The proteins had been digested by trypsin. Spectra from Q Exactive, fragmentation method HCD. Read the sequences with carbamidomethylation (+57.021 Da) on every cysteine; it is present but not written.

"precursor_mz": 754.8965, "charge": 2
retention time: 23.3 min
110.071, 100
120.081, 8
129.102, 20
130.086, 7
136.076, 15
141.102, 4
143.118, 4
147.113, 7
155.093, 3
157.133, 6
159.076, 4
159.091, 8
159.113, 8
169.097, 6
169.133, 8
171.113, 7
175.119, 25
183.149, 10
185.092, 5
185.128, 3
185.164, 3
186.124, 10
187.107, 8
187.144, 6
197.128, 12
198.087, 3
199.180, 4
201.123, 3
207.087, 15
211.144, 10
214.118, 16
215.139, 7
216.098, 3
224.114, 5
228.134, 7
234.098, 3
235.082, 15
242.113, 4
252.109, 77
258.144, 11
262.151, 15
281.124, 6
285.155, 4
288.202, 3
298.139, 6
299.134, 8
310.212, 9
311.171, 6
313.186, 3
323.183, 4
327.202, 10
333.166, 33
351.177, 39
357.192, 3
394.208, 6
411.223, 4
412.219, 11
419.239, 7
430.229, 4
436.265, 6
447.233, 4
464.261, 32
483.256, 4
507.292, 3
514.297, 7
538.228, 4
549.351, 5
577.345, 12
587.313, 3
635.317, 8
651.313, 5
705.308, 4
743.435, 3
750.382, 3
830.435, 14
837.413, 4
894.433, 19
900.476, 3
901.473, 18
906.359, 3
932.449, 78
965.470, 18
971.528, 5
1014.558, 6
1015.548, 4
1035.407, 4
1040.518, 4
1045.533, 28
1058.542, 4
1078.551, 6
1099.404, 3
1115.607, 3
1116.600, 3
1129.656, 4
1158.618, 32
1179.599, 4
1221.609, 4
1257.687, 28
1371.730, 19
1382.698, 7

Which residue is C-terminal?
R, that is, arginine.

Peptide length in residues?
A total of 13 residues.

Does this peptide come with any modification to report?
No modifications to list.

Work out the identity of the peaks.
175.119 y1, 262.151 y2, 635.317 y5, 932.449 y8, 1045.533 y9, 1158.618 y10, 1257.687 y11, 1371.730 y12, 252.109 b2, 351.177 b3, 464.261 b4, 577.345 b5, 234.098 b2-H2O, 235.082 b2-NH3, 333.166 b3-H2O, 447.233 b4-NH3, 224.114 a2, 323.183 a3, 436.265 a4, 549.351 a5, 141.102 internal PA-CO, 169.097 internal PA, 183.149 internal IP-CO, 186.124 internal NV-CO, 211.144 internal IP, 214.118 internal NV, 298.139 internal PAE, 327.202 internal NVI, 411.223 internal IPAE, 110.071 immonium H

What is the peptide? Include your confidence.
HNVIIPAELMESR
How sure: confident

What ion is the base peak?
The signal at m/z 110.071 is annotated immonium H: the immonium ion of histidine.

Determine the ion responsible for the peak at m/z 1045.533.
The peak at m/z 1045.533 is the ion y9, which here means the last 9 residues (IPAELMESR), charge 1+.